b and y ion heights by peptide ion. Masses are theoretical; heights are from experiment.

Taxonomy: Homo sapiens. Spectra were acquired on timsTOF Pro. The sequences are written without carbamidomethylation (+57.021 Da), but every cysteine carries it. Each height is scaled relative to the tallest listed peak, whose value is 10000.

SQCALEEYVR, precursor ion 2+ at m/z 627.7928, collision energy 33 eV
{274.187, 6577} y2
{437.251, 4026} y3
{566.293, 3826} y4
{695.336, 2214} y5
{808.420, 6914} y6
{879.457, 10000} y7
{1039.488, 7451} y8

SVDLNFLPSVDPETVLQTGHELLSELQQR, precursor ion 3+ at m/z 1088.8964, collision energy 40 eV
{302.135, 5220} b3
{676.330, 4673} b6
{789.414, 5054} b7
{926.500, 2827} y16 2+
{1039.547, 3044} y18 2+
{1146.595, 10000} y20 2+
{1238.638, 9185} y22 2+
{1295.180, 4021} y23 2+
{1296.663, 3586} b24 2+
{1425.735, 3804} y25 2+

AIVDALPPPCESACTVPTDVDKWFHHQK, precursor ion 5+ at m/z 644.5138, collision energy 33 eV
{275.171, 6196} y2
{412.230, 3967} y3
{470.261, 4402} b5
{505.770, 6089} y7 2+
{549.289, 3098} y4
{583.345, 5161} b6
{670.331, 4077} y10 2+
{680.398, 5815} b7
{696.358, 3044} y5
{720.855, 5273} y11 2+
{769.381, 10000} y12 2+
{869.439, 3860} y14 2+
{882.437, 3640} y6
{984.973, 5869} y16 2+
{1010.532, 4131} y7
{1125.559, 5273} y8
{1163.577, 3750} b11
{1339.654, 1631} y10

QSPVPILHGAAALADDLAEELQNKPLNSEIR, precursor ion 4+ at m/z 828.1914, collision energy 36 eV
{216.098, 6665} b2
{599.831, 7134} y10 2+
{622.356, 6201} b6
{785.415, 7363} y13 2+
{820.934, 5815} y14 2+
{828.457, 7520} y7
{956.552, 10000} y8
{992.503, 8447} y17 2+
{1028.021, 6899} y18 2+
{1071.595, 4187} b11
{1084.563, 698} y19 2+
{1219.630, 9224} y23 2+
{1569.823, 4341} y13

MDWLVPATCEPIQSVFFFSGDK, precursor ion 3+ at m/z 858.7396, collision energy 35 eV
{406.193, 2566} y4
{433.154, 967} b3
{546.238, 2788} b4
{553.262, 3384} y5
{645.307, 6616} b5
{686.351, 6021} y12 2+
{700.330, 2305} y6
{813.396, 892} b7
{847.398, 1003} y7
{881.411, 2974} y15 2+
{914.444, 1970} b8
{946.467, 4609} y8
{965.456, 10000} y17 2+
{1033.499, 3010} y9
{1074.475, 4202} b9
{1161.557, 1970} y10
{1164.572, 855} y20 2+
{1371.694, 2268} y12

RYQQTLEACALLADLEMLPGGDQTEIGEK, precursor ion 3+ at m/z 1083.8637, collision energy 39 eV
{333.177, 7427} y3
{339.172, 6177} b5 2+
{446.261, 6250} y4
{565.770, 5884} y11 2+
{575.304, 5737} y5
{576.289, 9116} b4
{611.288, 10000} b10 2+
{622.312, 5146} y12 2+
{667.830, 9116} b11 2+
{676.351, 4780} y6
{724.372, 7646} b12 2+
{759.890, 4780} b13 2+
{790.421, 5366} b6
{817.404, 6396} b14 2+
{873.946, 5586} b15 2+
{919.463, 1765} b7
{938.467, 6836} b16 2+
{976.458, 4412} y9
{990.500, 6914} b8
{1003.987, 2646} b17 2+
{1033.480, 3088} y10
{1060.529, 6543} b18 2+
{1130.532, 7500} y11
{1130.545, 3823} y21 2+
{1150.531, 1617} b9
{1243.616, 4631} y12
{1334.652, 4192} b11
{1374.657, 662} y13
{1459.207, 6836} b26 2+
{1487.718, 2133} b27 2+
{1518.773, 3381} b13

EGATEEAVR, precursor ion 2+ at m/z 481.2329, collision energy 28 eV
{345.224, 6343} y3
{474.267, 7559} y4
{603.310, 9351} y5
{704.357, 10000} y6
{775.394, 9268} y7
{832.416, 3416} y8

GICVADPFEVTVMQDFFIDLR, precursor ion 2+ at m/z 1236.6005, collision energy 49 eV
{288.203, 10000} y2
{331.143, 6431} b3
{430.212, 3474} b4
{501.249, 2065} b5
{516.314, 2253} y4
{616.276, 4177} b6
{663.382, 4695} y5
{810.451, 4177} y6
{860.397, 2488} b8
{925.478, 3005} y7
{1053.536, 2629} y8
{1088.508, 2534} b10
{1384.693, 2817} y11
{1483.761, 1267} y12

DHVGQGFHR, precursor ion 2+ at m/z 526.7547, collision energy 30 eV
{352.162, 5371} b3
{537.242, 4260} b5
{644.326, 5093} y5
{701.348, 6387} y6
{800.416, 10000} y7

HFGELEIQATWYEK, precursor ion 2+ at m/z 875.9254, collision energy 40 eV
{276.155, 5908} y2
{439.219, 7349} y3
{471.199, 6211} b4
{584.283, 10000} b5
{625.298, 6968} y4
{713.325, 3181} b6
{797.383, 7197} y6
{826.409, 5986} b7
{954.468, 7422} b8
{1025.505, 682} b9
{1312.632, 682} b11
{1466.716, 6289} y12

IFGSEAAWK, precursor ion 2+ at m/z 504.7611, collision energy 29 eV
{333.192, 2839} y2
{404.229, 2407} y3
{475.266, 2561} y4
{534.256, 1512} b5
{604.309, 2593} y5
{691.341, 2686} y6
{748.362, 9844} y7
{895.431, 10000} y8

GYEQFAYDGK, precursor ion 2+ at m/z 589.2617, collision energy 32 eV
{319.161, 4226} y3
{350.135, 6548} b3
{482.225, 7915} y4
{553.262, 10000} y5
{700.330, 3394} y6
{828.389, 5117} y7
{957.431, 7261} y8